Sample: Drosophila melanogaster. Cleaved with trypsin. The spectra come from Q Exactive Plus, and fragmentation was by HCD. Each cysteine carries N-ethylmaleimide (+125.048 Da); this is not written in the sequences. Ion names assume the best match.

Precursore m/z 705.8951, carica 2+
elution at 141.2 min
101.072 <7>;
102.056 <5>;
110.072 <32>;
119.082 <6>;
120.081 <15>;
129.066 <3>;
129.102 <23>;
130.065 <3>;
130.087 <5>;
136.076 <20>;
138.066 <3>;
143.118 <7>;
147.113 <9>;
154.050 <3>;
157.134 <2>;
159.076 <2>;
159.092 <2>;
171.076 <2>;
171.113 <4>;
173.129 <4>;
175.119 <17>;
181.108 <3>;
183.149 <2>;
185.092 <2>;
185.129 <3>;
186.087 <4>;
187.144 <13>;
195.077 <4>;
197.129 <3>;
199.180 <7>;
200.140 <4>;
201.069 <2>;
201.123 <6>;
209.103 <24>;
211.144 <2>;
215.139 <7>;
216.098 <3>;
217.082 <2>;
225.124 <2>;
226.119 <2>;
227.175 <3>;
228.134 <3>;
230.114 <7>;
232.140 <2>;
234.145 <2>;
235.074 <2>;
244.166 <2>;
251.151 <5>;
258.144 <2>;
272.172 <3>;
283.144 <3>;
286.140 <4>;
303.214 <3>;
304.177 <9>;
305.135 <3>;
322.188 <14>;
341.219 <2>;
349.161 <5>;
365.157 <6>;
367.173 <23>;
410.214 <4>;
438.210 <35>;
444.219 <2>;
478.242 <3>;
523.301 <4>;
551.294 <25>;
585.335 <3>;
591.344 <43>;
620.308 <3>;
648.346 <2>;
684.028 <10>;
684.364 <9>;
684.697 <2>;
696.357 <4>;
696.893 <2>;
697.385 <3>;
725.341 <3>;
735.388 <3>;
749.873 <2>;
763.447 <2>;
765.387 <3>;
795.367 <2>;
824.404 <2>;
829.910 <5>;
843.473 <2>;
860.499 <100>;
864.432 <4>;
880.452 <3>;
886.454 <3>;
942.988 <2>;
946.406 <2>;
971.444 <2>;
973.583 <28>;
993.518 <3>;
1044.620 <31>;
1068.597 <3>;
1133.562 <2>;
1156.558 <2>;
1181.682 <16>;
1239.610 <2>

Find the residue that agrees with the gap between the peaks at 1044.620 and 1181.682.
Gap 137.062: histidine (H), residue mass 137.059.

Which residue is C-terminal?
Arginine, written R.

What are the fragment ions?
175.12 → y1 +R
763.45 → y6
860.50 → y7 +P
973.58 → y8 +I
1044.62 → y9 +A
1181.68 → y10 +H
591.34 → y10++
230.11 → b2 +TQ
367.17 → b3 +H
438.21 → b4 +A
551.29 → b5 +I
648.35 → b6 +P
843.47 → y7-NH3
349.16 → b3-H2O
410.21 → a4
523.30 → a5
696.89 → precursor-H2O++
697.39 → precursor-NH3++
157.13 → int AI-CO
181.11 → int HA-CO
183.15 → int IP-CO
185.13 → int AI
187.14 → int LT-CO
197.13 → int LT-H2O
200.14 → int LN-CO
209.10 → int HA
211.14 → int IP
215.14 → int LT
228.13 → int LN
322.19 → int HAI
101.07 → imm(Q)
110.07 → imm(H)
120.08 → imm(F)

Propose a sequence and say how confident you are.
{"TQHAIPLNFLTR": 0.99}

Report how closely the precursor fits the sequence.
theoretical_mz=705.8962; error=-1.6 ppm.